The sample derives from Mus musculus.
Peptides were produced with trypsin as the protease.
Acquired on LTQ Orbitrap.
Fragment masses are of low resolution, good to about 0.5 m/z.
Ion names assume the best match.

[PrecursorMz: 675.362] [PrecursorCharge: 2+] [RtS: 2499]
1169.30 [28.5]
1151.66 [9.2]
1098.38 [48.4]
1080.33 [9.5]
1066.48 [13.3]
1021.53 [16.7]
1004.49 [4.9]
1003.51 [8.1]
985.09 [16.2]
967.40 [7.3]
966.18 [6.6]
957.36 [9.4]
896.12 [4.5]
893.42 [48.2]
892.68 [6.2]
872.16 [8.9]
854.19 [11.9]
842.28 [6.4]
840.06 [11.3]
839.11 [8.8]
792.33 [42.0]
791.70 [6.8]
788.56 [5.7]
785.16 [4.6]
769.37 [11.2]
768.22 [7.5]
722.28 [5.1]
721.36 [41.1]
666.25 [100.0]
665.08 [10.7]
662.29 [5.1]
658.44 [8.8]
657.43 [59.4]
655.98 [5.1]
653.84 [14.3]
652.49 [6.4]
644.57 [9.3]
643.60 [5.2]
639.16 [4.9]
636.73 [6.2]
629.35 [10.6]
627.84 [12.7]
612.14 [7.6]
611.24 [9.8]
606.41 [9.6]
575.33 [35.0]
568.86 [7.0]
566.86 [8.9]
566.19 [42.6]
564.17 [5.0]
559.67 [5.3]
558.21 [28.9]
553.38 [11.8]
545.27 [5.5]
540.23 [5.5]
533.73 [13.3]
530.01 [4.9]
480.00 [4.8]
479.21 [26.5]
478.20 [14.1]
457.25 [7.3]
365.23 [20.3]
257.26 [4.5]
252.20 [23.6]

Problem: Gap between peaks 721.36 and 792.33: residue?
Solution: Peak-to-peak difference 70.97; matches alanine (A), residue mass 71.04.

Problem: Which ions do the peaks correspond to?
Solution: 252.20 y2 | 365.23 y3 | 457.25 b4 | 478.20 y4 | 540.23 b5-H2O | 558.21 b5 | 566.19 y10-H2O^2 | 575.33 y10^2 | 606.41 y5 | 611.24 b6-H2O | 629.35 b6 | 666.25 precursor-H2O^2 | 721.36 y6 | 722.28 y6 iso1 | 792.33 y7 | 854.19 b8-H2O | 872.16 b8 | 893.42 y8 | 957.36 a9 | 967.40 b9-H2O | 1003.51 y9-H2O | 1021.53 y9 | 1080.33 b10-H2O | 1098.38 b10 | 1169.30 b11

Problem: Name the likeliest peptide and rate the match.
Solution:
1. AEQQTADQLLAR(+6) (almost certain, 99%)

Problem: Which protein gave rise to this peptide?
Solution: Laminin subunit gamma-1 (Lamc1, P02468), residues 1328 to 1339.